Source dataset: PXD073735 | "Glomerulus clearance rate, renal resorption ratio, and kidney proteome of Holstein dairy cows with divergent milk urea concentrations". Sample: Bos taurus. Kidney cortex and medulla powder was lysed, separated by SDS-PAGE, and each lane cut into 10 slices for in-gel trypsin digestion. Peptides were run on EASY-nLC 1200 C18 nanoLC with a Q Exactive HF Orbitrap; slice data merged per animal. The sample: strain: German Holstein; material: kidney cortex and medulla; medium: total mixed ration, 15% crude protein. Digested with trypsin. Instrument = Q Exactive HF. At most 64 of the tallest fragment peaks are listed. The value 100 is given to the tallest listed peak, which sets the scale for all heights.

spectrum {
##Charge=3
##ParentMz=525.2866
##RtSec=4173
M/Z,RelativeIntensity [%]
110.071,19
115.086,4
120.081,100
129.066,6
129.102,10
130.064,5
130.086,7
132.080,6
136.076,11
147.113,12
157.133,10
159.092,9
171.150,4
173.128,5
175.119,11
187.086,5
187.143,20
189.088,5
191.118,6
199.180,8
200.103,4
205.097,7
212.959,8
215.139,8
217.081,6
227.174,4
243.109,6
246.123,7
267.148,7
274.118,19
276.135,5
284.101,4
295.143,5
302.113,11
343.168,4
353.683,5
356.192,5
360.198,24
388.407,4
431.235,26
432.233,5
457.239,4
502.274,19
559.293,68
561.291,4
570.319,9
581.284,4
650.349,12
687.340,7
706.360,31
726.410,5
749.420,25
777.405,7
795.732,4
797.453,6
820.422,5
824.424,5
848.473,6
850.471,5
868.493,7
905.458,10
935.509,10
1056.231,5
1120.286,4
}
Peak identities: Imm-F 120.081, y6 559.293, y7 706.360, y4 431.235, y3 360.198, a2 187.143, y5 502.274, y1 175.119, y10 905.458, b5 570.319, b2 215.139, internal-FG 205.097, y8 777.405, b9 868.493, internal-GA 129.066, b8 797.453, internal-NQ 243.109, internal-LNQ 356.192, b9-H2O 850.471, b7 726.410, y7^2+ 353.683, internal-AFG 276.135, y3-NH3 343.168, b4 457.239, internal-GAA 200.103
Peptide call: TLNQLVGAAFGAAGQR
Confidence: almost certain, 99%
PTMs: none; Formula: C68H112N22O21; Precursor error: +0.5 ppm; Explained intensity: 58%; Bonds covered: 12 of 15; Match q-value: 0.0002; From protein: Methylmalonate-semialdehyde/malonate-semialdehyde dehydrogenase [acylating], mitochondrial (ALDH6A1, Q07536); Protein positions: 303-318; Taxon: Bos taurus; Observed mass: 1572.838 Da; Specificity: one end was not made by the enzyme; Residues whose order the peaks leave open: T1-L2, N3-Q4, G14-Q15